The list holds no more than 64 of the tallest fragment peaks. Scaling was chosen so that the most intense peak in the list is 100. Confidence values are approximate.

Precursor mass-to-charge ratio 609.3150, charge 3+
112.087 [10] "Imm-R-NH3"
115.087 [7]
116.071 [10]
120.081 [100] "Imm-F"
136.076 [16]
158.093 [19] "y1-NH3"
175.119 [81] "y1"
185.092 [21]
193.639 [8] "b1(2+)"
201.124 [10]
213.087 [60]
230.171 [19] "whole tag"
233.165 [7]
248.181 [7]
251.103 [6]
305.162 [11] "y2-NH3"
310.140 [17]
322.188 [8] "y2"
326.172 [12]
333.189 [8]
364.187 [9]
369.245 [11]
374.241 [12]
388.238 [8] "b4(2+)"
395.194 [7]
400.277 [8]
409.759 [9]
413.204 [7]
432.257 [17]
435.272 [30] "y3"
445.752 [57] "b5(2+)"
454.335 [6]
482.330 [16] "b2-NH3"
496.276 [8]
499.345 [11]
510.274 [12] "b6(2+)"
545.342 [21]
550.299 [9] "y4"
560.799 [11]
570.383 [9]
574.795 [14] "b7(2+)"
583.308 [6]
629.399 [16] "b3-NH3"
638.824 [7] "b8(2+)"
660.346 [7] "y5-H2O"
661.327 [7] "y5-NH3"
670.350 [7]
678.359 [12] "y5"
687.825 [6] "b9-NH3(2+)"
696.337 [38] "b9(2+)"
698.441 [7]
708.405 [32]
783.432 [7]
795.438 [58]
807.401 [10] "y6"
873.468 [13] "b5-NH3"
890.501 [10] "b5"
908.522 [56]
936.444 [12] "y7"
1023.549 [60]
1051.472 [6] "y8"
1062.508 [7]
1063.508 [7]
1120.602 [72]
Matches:
1. [+229.1629]-RLFEDEEQDLFR, 0.99
Modifications: a TMT 6/10/11-plex tag on the N-terminus
Monoisotopic mass: 1824.9209 Da
Matched intensity: 46%
Protein match: AT21416p (Past1, Q8T8W3)
Species: Drosophila melanogaster
Observed mass: 1824.923 Da

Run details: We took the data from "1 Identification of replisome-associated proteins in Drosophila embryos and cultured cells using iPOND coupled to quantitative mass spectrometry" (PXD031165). Sample species: Drosophila melanogaster. Sample details: extract: iPOND streptavidin pull-down of EdU-labelled nascent chromatin; multiplexed conditions: EdU pulse and thymidine chase replicates. The sample was digested using trypsin. Fragmentation: HCD.